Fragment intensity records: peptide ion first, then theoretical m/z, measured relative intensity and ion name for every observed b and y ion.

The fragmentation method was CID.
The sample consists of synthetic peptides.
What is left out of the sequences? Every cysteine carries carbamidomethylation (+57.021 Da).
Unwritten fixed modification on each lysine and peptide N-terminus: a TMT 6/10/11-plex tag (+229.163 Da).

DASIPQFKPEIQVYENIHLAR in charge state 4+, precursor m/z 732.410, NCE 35
246.156|3 "y2"
248.653|2 "y4²⁺"
345.197|2 "b1"
359.240|6 "y3"
362.217|2 "y6²⁺"
416.234|1 "b2"
426.738|2 "y7²⁺"
495.600|1 "y12³⁺"
496.299|18 "y4"
503.266|8 "b3"
508.270|9 "y8²⁺"
557.804|5 "y9²⁺"
609.383|5 "y5"
616.350|34 "b4"
621.833|3 "y10²⁺"
647.037|2 "y14³⁺"
673.398|100 "b8²⁺"
678.375|4 "y11²⁺"
696.060|4 "y15³⁺"
713.403|2 "b5"
721.924|2 "b9²⁺"
723.426|15 "y6"
771.097|22 "y17³⁺"
786.445|12 "b10²⁺"
791.423|3 "y13²⁺"
841.462|4 "b6"
842.987|16 "b11²⁺"
852.469|15 "y7"
856.800|18 "b18³⁺"
861.481|2 "y20³⁺"
894.495|7 "b19³⁺"
907.017|36 "b12²⁺"
918.174|9 "b20³⁺"
956.551|30 "b13²⁺"
970.052|3 "y14²⁺"
1015.532|20 "y8"
1038.083|5 "b14²⁺"
1043.586|5 "y15²⁺"
1102.604|4 "b15²⁺"
1107.615|3 "y16²⁺"
1114.600|8 "y9"
1156.142|1 "y17²⁺"
1159.625|6 "b16²⁺"
1216.167|4 "b17²⁺"
1242.659|3 "y10"
1581.838|1 "y13"

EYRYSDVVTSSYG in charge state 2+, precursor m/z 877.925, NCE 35
326.135|2 "y3"
359.213|12 "b1"
413.167|2 "y4"
514.214|9 "y5"
522.276|100 "b2"
571.788|15 "b7²⁺"
613.283|6 "y6"
617.291|3 "y11²⁺"
621.322|50 "b8²⁺"
671.846|50 "b9²⁺"
678.377|39 "b3"
698.823|9 "y12²⁺"
712.351|5 "y7"
715.362|58 "b10²⁺"
758.878|97 "b11²⁺"
827.378|17 "y8"
840.409|82 "b12²⁺"
841.441|30 "b4"
928.473|6 "b5"
1043.500|42 "b6"
1077.474|3 "y10"
1142.568|21 "b7"
1233.575|2 "y11"
1241.636|36 "b8"
1342.684|8 "b9"
1396.638|11 "y12"
1429.716|5 "b10"
1516.748|5 "b11"

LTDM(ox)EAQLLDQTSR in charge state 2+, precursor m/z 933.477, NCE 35
343.254|12 "b1"
491.257|75 "y4"
559.329|100 "b3"
606.284|12 "y5"
835.407|12 "b5"
906.444|25 "b6"
1031.548|25 "y9"
1307.626|38 "y11"
1375.698|38 "b10"

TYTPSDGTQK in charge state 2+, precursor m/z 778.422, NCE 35
331.218|6 "b1"
376.276|9 "y1"
481.261|1 "y7²⁺"
494.281|20 "b2"
504.334|5 "y2"
531.785|1 "y8²⁺"
595.329|38 "b3"
605.382|4 "y3"
613.317|2 "y9²⁺"
662.403|100 "y4"
692.382|2 "b4"
864.462|2 "y6"
894.441|82 "b6"
951.462|2 "b7"
961.515|52 "y7"
1052.510|2 "b8"
1062.563|17 "y8"
1180.568|4 "b9"
1225.626|14 "y9"

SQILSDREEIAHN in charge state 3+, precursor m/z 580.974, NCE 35
270.120|2 "y2"
341.157|1 "y3"
434.717|3 "y7²⁺"
445.261|1 "b2"
454.241|2 "y4"
492.231|1 "y8²⁺"
515.298|4 "b7²⁺"
535.747|2 "y9²⁺"
558.345|5 "b3"
644.341|16 "b9²⁺"
671.429|1 "b4"
700.883|22 "b10²⁺"
712.326|2 "y6"
712.860|1 "y12²⁺"
736.401|100 "b11²⁺"
804.931|7 "b12²⁺"
873.488|4 "b6"

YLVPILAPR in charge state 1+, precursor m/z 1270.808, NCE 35
393.234|15 "b1"
456.293|2 "y4"
506.318|50 "b2"
605.386|100 "b3"
666.430|10 "y6"
702.439|7 "b4"
765.498|5 "y7"
815.523|32 "b5"
878.582|5 "y8"
928.607|43 "b6"
999.644|51 "b7"
1096.697|9 "b8"

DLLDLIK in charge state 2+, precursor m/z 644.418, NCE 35
345.197|25 "b1"
359.239|2 "y4²⁺"
376.276|50 "y1"
458.281|17 "b2"
489.360|22 "y2"
571.365|24 "b3"
602.444|98 "y3"
686.392|100 "b4"
717.471|21 "y4"
799.476|23 "b5"
830.555|16 "y5"
912.560|27 "b6"
943.639|14 "y6"

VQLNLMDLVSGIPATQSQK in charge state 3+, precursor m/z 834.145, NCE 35
376.276|10 "y1"
446.258|1 "y6²⁺"
457.297|1 "b2"
494.785|31 "y7²⁺"
504.334|6 "y2"
551.327|3 "y8²⁺"
570.381|2 "b3"
579.838|5 "y9²⁺"
591.366|13 "y3"
623.354|2 "y10²⁺"
672.888|2 "y11²⁺"
684.424|3 "b4"
719.425|6 "y4"
729.430|3 "y12²⁺"
786.943|2 "y13²⁺"
797.508|4 "b5"
820.473|5 "y5"
891.510|5 "y6"
928.549|3 "b6"
988.562|100 "y7"
1043.576|3 "b7"
1156.660|3 "b8"
1158.668|2 "y9"
1245.700|2 "y10"
1255.728|5 "b9"
1399.782|3 "b11"
1512.866|18 "b12"

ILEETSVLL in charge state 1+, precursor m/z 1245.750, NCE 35
456.338|3 "b2"
585.381|8 "b3"
714.424|14 "b4"
815.471|16 "b5"
902.503|35 "b6"
1001.572|66 "b7"
1114.656|100 "b8"

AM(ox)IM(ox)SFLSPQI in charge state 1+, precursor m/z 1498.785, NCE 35
561.327|5 "b3"
708.362|5 "b4"
795.394|5 "b5"
942.463|17 "b6"
1051.549|2 "y9"
1055.547|42 "b7"
1142.579|100 "b8"
1239.631|10 "b9"
1367.690|17 "b10"

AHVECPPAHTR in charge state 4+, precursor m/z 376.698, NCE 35
175.119|9 "y1"
207.116|12 "y3²⁺"
219.637|23 "b2²⁺"
226.794|2 "y6³⁺"
269.171|9 "b3²⁺"
276.167|21 "y2"
280.138|2 "y7³⁺"
291.161|12 "y5²⁺"
301.207|16 "b1"
323.152|2 "y8³⁺"
333.692|23 "b4²⁺"
339.688|58 "y6²⁺"
356.175|63 "y9³⁺"
401.861|9 "y10³⁺"
410.208|23 "b9³⁺"
413.226|100 "y3"
419.703|42 "y7²⁺"
438.266|88 "b2"
443.891|7 "b10³⁺"
462.234|40 "b6²⁺"
484.263|26 "y4"
510.760|5 "b7²⁺"
533.759|12 "y9²⁺"
537.335|7 "b3"
546.279|12 "b8²⁺"
581.315|19 "y5"
666.377|2 "b4"
678.368|23 "y6"
826.408|2 "b5"